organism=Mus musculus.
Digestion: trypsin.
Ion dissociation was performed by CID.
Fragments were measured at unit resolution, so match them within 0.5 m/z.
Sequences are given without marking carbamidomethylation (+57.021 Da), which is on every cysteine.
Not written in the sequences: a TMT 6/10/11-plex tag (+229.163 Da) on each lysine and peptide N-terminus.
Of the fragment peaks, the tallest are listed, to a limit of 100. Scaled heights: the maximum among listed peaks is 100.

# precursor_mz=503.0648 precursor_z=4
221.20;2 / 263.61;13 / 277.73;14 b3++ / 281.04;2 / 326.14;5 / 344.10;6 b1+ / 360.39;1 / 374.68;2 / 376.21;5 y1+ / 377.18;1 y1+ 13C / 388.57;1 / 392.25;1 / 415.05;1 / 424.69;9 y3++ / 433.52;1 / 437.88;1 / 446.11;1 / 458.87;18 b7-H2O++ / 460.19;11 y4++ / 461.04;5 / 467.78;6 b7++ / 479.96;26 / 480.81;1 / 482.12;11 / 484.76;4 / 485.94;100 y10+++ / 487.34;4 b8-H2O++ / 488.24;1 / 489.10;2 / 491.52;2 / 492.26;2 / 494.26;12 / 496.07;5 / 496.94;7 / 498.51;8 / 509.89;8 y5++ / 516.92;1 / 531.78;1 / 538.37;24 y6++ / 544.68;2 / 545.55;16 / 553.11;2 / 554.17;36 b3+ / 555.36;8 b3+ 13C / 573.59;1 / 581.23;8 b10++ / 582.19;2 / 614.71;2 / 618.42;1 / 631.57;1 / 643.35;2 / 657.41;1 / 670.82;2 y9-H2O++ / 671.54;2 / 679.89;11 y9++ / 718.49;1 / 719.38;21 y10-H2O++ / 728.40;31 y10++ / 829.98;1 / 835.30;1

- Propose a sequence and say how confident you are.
  NPLPPSVGVADKK
Match confidence: 99%

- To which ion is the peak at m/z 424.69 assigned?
  The signal at m/z 424.69 corresponds to y3++, namely the last 3 residues (DKK), charge 2+.

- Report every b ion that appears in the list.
  b1, b3, b7 and b10.

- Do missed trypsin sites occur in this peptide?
  1; cleavage was missed after K12.

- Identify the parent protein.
  SERPINE1 mRNA-binding protein 1 (Serbp1, Q9CY58), residues 80 to 92.